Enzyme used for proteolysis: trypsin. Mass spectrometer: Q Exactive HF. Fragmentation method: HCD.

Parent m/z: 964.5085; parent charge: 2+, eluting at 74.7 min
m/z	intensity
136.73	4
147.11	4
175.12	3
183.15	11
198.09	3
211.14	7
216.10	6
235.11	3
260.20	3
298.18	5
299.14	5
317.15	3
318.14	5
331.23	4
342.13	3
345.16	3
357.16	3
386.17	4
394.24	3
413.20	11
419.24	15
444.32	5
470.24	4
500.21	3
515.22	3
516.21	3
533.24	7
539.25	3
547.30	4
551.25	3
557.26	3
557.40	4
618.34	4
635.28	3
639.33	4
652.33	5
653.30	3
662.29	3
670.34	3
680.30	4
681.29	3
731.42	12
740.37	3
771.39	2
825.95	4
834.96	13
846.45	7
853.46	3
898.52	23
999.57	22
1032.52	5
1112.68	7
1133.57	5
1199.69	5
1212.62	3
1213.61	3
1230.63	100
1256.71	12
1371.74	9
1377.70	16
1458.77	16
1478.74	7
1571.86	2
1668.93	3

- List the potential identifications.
  AGMPLSDGSITPEDILAIK (prob. 99%)

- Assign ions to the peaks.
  [(898.52, "y8"), (999.57, "y9"), (1458.77, "y14"), (834.96, "y16^2+"), (1256.71, "y12"), (413.20, "int. PLSD"), (1371.74, "y13"), (1199.69, "y11"), (444.32, "y4"), (298.18, "int. PLS"), (557.40, "y5"), (331.23, "y3"), (639.33, "int. PEDILA"), (825.95, "y16-H2O^2+"), (470.24, "b5"), (147.11, "y1"), (260.20, "y2"), (357.16, "b4"), (342.13, "int. PED"), (1571.86, "y15")]
Another precursor seems to contribute: FSTNTFPTWDLAQPFR (2+), giving y1 175.12, b2 235.11, y3 419.24, y4 547.30, b5 551.25, y6 731.42, y7 846.45, y8 1032.52, y9 1133.57, y10 1230.63, y11 1377.70, y12 1478.74